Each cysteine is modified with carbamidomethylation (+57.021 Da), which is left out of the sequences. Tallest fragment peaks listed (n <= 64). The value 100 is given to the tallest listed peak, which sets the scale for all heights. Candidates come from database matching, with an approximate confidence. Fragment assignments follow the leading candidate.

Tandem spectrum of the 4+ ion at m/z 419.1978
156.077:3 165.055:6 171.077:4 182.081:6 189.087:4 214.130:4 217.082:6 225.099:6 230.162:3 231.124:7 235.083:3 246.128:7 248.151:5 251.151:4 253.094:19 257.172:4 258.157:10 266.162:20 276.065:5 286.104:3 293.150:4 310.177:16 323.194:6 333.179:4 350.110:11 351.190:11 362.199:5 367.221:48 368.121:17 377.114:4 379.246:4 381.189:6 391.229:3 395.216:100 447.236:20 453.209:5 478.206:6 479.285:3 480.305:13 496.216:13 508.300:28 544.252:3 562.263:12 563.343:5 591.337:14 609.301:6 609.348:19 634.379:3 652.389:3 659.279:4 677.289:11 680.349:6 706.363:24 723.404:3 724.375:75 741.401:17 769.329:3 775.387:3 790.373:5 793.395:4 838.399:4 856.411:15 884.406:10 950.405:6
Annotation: 182.081 y1+ +Y, 310.177 y2+ +K, 447.236 y3+ +H, 562.263 y4+ +D, 677.289 y5+ +D, 790.373 y6+ +L, 950.405 y7+ +C, 258.157 b2+ +RT, 395.216 b3+ +H, 508.300 b4+ +L, 609.348 b5+ +T, 724.375 b6+ +D, 884.406 b7+ +C, 293.150 y2-NH3+, 544.252 y4-H2O+, 659.279 y5-H2O+, 591.337 b5-H2O+, 706.363 b6-H2O+, 230.162 a2+, 367.221 a3+, 480.305 a4+, 856.411 a7+, 189.087 int(TD-CO), 217.082 int(TD), 225.099 int(DH-CO), 251.151 int(HL), 253.094 int(DH), 266.162 int(HK), 276.065 int(DC), 368.121 int(DDH), 377.114 int(TDC), 381.189 int(DHK), 496.216 int(DDHK)
Proposed peptide: RTHLTDCLDDHKY [0.99]
Formula: C70H108N22O24S
Monoisotopic mass: 1672.7628 Da
Cleavages seen: 11 of 12
Protein match: Uncharacterized protein C44B7.5 (C44B7.5, Q18594)
Organism: Caenorhabditis elegans
Neutral mass: 1672.762 Da

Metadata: Species sampled: Caenorhabditis elegans. The enzyme used for digestion was chymotrypsin.